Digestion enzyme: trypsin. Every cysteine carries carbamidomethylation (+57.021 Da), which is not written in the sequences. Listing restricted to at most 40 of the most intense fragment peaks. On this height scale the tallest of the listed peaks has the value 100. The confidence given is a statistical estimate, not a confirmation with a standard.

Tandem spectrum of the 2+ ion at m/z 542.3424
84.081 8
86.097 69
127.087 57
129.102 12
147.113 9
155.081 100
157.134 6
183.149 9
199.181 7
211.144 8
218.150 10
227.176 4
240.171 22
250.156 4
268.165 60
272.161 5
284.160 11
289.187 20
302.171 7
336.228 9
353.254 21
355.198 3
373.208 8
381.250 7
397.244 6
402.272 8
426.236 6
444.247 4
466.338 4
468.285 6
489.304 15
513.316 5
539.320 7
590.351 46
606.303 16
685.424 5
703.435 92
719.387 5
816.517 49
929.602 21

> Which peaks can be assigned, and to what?
84.081 (immonium K-NH3); 86.097 (immonium L/I); 127.087 (a2); 129.102 (y1-H2O); 147.113 (y1); 155.081 (b2); 183.149 (PL-CO internal); 199.181 (LI-CO internal); 211.144 (PL internal); 218.150 (y2); 227.176 (LI internal); 240.171 (a3); 250.156 (b3-H2O); 268.165 (b3); 272.161 (y3-NH3); 284.160 (LTS-H2O internal); 289.187 (y3); 302.171 (LTS internal); 353.254 (a4); 373.208 (TSLA internal); 381.250 (b4); 402.272 (y4); 489.304 (y5); 590.351 (y6); 685.424 (y7-H2O); 703.435 (y7); 816.517 (y8); 929.602 (y9)

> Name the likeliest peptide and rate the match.
1) GPLILTSLAAK: very high

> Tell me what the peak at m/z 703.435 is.
That peak, m/z 703.435, is y7: the last 7 residues (LTSLAAK), charge 1+.

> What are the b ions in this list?
b2, b3 and b4.

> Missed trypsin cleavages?
The peptide contains none.

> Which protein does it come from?
non-specific serine/threonine protein kinase (A0A5K4ELN3), residues 1064 to 1074; number of other genes with the same peptide: 1.